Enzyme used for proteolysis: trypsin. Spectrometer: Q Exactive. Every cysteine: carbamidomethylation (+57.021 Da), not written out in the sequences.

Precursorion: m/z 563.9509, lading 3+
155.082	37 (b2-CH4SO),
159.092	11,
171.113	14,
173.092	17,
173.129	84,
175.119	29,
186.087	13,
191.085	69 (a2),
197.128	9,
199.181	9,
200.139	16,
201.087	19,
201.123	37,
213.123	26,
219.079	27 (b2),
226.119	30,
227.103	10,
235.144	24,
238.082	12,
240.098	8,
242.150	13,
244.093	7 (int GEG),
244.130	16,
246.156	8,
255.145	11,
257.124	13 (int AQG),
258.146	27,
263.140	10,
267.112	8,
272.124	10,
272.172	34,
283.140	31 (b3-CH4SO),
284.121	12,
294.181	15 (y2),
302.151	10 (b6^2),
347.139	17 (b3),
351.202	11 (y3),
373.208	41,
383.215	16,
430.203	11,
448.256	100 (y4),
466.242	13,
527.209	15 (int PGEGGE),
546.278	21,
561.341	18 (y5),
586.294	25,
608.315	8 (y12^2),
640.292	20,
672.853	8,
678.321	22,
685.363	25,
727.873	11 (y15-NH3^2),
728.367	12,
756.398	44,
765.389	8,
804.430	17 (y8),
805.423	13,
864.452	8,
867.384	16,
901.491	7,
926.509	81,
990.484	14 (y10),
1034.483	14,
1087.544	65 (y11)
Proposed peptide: M[Oxidation]AQGAKPGEGGELPGFK - firm, 99%
Elemental formula: C73H116N20O24S; Calculated monoisotopic mass: 1688.8192 Da; Precursor mass error: +6.9 ppm; Bond coverage: 10 of 16; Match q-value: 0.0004; Neutral mass: 1688.831 Da; Stretches of unproven order: M1-A2, G4-A5, G8-E9, G10-E12, F16-K17